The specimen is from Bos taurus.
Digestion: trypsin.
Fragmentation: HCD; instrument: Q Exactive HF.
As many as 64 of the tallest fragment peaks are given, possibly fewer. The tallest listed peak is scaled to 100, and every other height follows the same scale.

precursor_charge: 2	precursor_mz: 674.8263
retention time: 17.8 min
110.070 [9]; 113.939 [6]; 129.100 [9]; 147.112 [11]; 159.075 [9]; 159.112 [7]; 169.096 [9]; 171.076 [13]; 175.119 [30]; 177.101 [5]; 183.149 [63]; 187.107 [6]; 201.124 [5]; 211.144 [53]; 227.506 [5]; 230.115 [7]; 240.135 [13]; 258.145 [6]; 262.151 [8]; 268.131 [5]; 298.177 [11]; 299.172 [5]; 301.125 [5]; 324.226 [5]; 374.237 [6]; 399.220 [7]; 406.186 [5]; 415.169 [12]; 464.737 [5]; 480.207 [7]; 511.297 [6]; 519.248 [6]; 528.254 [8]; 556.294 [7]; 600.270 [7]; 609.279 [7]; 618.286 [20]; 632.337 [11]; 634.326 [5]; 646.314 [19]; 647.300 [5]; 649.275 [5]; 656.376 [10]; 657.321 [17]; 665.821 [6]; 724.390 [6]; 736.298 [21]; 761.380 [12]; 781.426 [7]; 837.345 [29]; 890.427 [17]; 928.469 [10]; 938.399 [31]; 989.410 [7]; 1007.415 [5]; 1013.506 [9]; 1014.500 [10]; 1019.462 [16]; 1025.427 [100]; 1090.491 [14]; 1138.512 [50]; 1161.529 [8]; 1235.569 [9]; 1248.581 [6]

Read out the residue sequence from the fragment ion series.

The precursor m/z of 674.8263 at charge 2+ translates to a neutral mass of 1347.638 Da.

From the C-terminus, the y series, with water plus one proton (19.018) as its origin:
y1 175.119: +156.101 = R
y3 406.186: +231.067 = possibly A + C(+57.02)
y5 649.275: +243.089 = possibly D + Q, or E + N, or G + W
y6 736.298: +87.023 = S
y7 837.345: +101.047 = T
y8 938.399: +101.054 = T
y9 1025.427: +87.028 = S
y10 1138.512: +113.085 = L/I
y11 1235.569: +97.057 = P
MH+ exceeds the last y ion by 113.08, corresponding to L/I

The b ions, taken from the N-terminus, build up from a proton (1.007):
b2 211.144: +210.137 = possibly L/I + P
b3 324.226: +113.082 = L/I
b ion 1014.500: +690.274 = unidentified residues
Subtract the last b ion from the whole peptide (MH+, less water): 316.13 = possibly C(+57.02) + R

b 1014.500 plus y 406.186 differs from the neutral mass plus two protons by 71.03 = A
b 1014.500 plus y 175.119 differs from the neutral mass plus two protons by 160.03 = C(+57.02)

Combined: LPLSTTS[gap 243.089]AC(+57.02)R. These steps give only the mass of each gap. L stands for leucine or isoleucine, which have the same mass.

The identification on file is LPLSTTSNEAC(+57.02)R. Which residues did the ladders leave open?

NE accounts for the 243.089 gap (calc. 243.086).
The whole peptide comes to 1347.645 Da, against 1347.638 measured.

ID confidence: 99%
Annotation: 175.119: y1, 183.149: a2, 201.124: int. LS, 211.144: b2, 298.177: int. PLS, 324.226: b3, 399.220: int. PLST, 406.186: y3, 609.279: y11-H2O²⁺, 618.286: y11²⁺, 649.275: y5, 665.821: parent-H2O²⁺, 736.298: y6, 837.345: y7, 938.399: y8, 1007.415: y9-H2O, 1014.500: b10, 1025.427: y9, 1138.512: y10, 1235.569: y11
Probable second peptide in the scan: VSAAEEELQESR/2 at m/z 674.32, with 187.107: b2, 258.145: b3, 262.151: y2, 519.248: y4, 632.337: y5, 761.380: y6, 1019.462: y8, 1090.491: y9, 1161.529: y10